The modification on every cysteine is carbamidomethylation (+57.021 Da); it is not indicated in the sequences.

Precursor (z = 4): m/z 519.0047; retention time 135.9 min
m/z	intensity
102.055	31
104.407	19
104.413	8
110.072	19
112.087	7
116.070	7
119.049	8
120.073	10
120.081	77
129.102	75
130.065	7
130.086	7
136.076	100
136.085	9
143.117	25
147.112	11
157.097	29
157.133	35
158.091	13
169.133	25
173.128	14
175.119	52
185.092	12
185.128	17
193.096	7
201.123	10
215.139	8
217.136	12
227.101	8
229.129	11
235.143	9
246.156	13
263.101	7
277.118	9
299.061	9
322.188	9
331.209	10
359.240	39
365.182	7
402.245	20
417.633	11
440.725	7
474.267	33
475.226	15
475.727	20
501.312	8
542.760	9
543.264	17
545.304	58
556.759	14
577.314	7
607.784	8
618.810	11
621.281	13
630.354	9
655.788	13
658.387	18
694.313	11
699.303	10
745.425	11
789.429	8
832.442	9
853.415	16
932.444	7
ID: RRDDVSYGYESSLADLAR [confident]
Formula: C87H137N27O32
Error: -1.3 ppm
From protein: 4-phosphoerythronate dehydrogenase (pdxB_5, A0ABR4RCS5)
Precursor neutral mass: 2071.990 Da
Annotation:
102.055	31	imm E
104.407	19	?
104.413	8	?
110.072	19	?
112.087	7	imm R-NH3
116.070	7	?
119.049	8	?
120.073	10	?
120.081	77	?
129.102	75	?
130.065	7	?
130.086	7	?
136.076	100	imm Y
136.085	9	?
143.117	25	?
147.112	11	?
157.097	29	?
157.133	35	?
158.091	13	y1-NH3
169.133	25	?
173.128	14	?
175.119	52	y1
185.092	12	?
185.128	17	?
193.096	7	?
201.123	10	?
215.139	8	?
217.136	12	?
227.101	8	?
229.129	11	y2-NH3
235.143	9	?
246.156	13	y2
263.101	7	?
277.118	9	?
299.061	9	?
322.188	9	?
331.209	10	?
359.240	39	y3
365.182	7	b6²⁺
402.245	20	?
417.633	11	?
440.725	7	?
474.267	33	y4
475.226	15	b8²⁺
475.727	20	?
501.312	8	?
542.760	9	?
543.264	17	b4
545.304	58	y5
556.759	14	b9²⁺
577.314	7	?
607.784	8	?
618.810	11	?
621.281	13	b10²⁺
630.354	9	?
655.788	13	b11-H2O²⁺
658.387	18	y6
694.313	11	?
699.303	10	b12-H2O²⁺
745.425	11	y7
789.429	8	?
832.442	9	?
853.415	16	?
932.444	7	?

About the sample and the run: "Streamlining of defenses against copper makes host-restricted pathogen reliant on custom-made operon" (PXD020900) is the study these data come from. Origin (species): Bordetella bronchiseptica. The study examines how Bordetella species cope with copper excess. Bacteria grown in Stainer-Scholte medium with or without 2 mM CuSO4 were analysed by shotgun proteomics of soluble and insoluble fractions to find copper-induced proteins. Sample details: material: cells; medium: Stainer-Scholte medium. Cleavage enzyme: trypsin. The instrument used was Q Exactive.